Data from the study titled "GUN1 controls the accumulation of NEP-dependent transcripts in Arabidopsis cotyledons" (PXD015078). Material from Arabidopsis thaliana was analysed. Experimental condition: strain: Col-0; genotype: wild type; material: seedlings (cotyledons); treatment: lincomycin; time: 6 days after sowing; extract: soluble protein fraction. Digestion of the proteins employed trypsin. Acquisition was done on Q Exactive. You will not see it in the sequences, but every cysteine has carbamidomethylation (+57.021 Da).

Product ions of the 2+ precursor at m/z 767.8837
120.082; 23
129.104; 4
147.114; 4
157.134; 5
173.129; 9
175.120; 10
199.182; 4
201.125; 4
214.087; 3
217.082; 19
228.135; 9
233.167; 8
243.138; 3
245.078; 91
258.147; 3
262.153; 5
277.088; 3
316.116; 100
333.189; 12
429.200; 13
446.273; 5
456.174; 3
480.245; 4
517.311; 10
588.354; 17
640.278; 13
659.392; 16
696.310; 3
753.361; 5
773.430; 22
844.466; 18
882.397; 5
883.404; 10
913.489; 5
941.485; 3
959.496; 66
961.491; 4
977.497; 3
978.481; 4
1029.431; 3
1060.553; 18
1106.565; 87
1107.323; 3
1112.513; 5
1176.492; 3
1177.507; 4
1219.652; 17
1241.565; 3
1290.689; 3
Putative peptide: DEALFS(fo)ANAAALASR (probable)
Chemical formula: C65H103N19O24
Calculated monoisotopic mass: 1533.7423 Da
Precursor error: +6.8 ppm
Matched intensity: 78%
Bonds covered: 13 of 14
Labelled peaks:
mz,ion
175.120,y1 +R
262.153,y2 +S
333.189,y3 +A
446.273,y4 +L
517.311,y5 +A
588.354,y6 +A
659.392,y7 +A
773.430,y8 +N
844.466,y9 +A
959.496,y10 +S(fo)
480.245,y10++
1106.565,y11 +F
1219.652,y12 +L
1290.689,y13 +A
245.078,b2 +DE
316.116,b3 +A
429.200,b4 +L
941.485,y10-H2O
217.082,a2
120.082,imm. F